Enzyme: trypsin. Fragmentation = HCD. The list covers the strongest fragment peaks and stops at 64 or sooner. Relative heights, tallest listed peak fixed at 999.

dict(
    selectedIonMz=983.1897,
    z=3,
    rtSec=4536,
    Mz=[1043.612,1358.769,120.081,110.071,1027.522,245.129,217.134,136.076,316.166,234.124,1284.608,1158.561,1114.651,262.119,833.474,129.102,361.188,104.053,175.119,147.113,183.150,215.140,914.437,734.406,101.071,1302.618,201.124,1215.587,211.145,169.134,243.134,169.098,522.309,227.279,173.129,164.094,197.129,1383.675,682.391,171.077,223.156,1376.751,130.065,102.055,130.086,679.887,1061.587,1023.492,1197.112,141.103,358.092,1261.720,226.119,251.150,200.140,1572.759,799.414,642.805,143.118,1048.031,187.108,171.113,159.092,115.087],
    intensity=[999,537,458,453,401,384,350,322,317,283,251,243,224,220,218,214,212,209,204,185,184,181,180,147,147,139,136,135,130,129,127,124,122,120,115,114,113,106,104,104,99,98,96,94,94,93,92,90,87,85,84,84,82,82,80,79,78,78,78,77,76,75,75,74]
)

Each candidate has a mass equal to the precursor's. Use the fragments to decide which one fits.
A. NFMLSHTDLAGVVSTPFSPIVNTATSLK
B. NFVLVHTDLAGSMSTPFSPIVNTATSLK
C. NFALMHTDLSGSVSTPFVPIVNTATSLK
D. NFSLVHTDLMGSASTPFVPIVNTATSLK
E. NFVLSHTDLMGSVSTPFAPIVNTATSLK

Final answer: E, NFVLSHTDLMGSVSTPFAPIVNTATSLK.

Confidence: strong, 90%
Labelled peaks:
Imm-M: 104.05
Imm-H: 110.07
Imm-F: 120.08
y1-H2O: 129.10
y1-NH3: 130.09
int(AP-CO): 141.10
y1: 147.11
int(AP): 169.10
int(LS-CO): 173.13
int(PI-CO): 183.15
int(SV): 187.11
int(LS): 201.12
int(PI): 211.15
int(PF-CO): 217.13
a2: 234.12
int(PF): 245.13
b2: 262.12
int(PFA): 316.17
b3: 361.19
y10 2+: 522.31
b12-H2O 2+: 642.81
y13 2+: 679.89
y7: 734.41
b7: 799.41
y8: 833.47
b8: 914.44
b9: 1027.52
y10: 1043.61
y11: 1114.65
b10: 1158.56
b11: 1215.59
y12: 1261.72
b12-H2O: 1284.61
b12: 1302.62
y13: 1358.77
b13-H2O: 1383.68